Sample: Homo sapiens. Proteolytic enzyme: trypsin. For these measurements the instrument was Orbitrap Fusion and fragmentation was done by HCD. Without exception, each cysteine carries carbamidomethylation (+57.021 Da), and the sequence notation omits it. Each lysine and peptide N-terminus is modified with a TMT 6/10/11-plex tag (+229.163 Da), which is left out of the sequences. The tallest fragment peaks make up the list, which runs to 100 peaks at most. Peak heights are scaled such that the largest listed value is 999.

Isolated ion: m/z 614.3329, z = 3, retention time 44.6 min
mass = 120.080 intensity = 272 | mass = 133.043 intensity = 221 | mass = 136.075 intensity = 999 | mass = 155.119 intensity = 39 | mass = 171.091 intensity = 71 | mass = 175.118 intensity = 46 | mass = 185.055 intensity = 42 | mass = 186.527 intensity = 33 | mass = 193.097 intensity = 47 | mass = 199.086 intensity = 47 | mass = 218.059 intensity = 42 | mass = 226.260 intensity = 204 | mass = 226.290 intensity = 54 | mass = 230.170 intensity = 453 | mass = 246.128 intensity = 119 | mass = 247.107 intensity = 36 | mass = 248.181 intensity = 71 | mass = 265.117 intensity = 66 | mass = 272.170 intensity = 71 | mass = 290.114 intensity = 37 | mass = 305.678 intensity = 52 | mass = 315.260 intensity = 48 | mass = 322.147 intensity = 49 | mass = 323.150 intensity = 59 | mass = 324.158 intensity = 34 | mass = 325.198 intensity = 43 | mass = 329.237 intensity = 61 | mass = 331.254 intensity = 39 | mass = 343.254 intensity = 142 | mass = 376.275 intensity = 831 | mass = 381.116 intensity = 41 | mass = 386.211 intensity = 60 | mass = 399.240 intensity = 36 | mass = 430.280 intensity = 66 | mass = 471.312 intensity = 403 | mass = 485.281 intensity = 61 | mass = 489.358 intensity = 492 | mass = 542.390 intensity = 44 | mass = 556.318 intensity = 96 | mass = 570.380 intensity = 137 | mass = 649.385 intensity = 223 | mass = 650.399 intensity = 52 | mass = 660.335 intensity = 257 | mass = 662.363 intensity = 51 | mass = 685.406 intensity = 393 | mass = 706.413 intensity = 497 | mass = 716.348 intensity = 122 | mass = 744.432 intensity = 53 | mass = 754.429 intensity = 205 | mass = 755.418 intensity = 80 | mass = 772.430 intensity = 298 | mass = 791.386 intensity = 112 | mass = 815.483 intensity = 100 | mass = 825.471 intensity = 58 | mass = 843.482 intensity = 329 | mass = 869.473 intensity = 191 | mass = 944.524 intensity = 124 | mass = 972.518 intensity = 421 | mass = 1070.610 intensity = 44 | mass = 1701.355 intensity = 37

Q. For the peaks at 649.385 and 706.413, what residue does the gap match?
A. The residue mass of glycine (G) is 57.021, which matches the gap of 57.028.

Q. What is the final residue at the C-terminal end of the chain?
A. K (lysine).

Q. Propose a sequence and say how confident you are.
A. LQVDSAEYGCLK (0.99)

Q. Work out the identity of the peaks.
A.
ion	m/z
imm(Y)	136.075
y1	376.275
y4	706.413
y2	489.358
whole tag	230.170
b7	972.518
b2	471.312
b4	685.406
b6	843.482
y3	649.385
imm(C(cam))	133.043
b5-H2O	754.429
y5	869.473
b1	343.254
b3	570.380
a7	944.524
a6	815.483
b5-NH3	755.418
b6-H2O	825.471
a1	315.260
a3	542.390
y3++	325.198
internal GC	218.059